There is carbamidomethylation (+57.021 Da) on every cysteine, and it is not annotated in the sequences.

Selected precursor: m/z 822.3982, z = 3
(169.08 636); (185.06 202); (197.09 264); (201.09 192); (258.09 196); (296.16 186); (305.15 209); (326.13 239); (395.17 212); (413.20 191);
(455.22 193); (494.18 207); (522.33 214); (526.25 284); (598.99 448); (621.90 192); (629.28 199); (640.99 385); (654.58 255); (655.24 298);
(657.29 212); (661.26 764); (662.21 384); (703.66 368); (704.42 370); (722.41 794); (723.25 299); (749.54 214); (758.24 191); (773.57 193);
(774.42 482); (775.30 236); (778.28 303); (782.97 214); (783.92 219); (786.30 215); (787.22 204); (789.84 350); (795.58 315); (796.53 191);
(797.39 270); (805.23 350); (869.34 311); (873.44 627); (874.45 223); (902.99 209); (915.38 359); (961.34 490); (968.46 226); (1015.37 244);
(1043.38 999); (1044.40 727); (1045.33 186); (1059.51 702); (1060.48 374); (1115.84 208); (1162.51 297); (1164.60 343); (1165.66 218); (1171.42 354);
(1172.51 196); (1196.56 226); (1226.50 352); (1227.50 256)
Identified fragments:
ion	m/z
a2	258.09
y3-H2O	395.17
y3	413.20
b4	494.18
b8(2+)	522.33
y4	526.25
a5	629.28
b5	657.29
y17(3+)	703.66
y6	722.41
y6+i	723.25
b12(2+)	749.54
b6	786.30
b13-H2O(2+) or y19(3+)	789.84
y7	869.34
b7	915.38
b16-H2O(2+)	961.34
y8	968.46
a8	1015.37
b8	1043.38
b8+i	1044.40
y10	1226.50
y10+i	1227.50
Possible peptides:
1. VWAHYEEQPVEEVM(+15.99)PVLEEK(+8.01) - 99%
Mods: oxidation on M14 and a heavy SILAC label on K20
Molecular formula: C105[13C]6H165N23[15N]2O36S
Backbone bonds with an ion: 12 of 19
Protein match: Staphylococcal nuclease domain-containing protein 1 (SND1, Q7KZF4)
Residues: 657-676
Measured neutral mass: 2464.173 Da
Order not fixed by the main ion series: V1-A3, P9-V10, P15-V16, E18-K20

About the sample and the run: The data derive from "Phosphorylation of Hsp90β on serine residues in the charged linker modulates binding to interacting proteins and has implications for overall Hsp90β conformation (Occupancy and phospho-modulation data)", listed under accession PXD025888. The sample was obtained from Homo sapiens. Instrument for these spectra: Orbitrap Fusion. Fragments were measured at unit resolution, so match them within 0.5 m/z.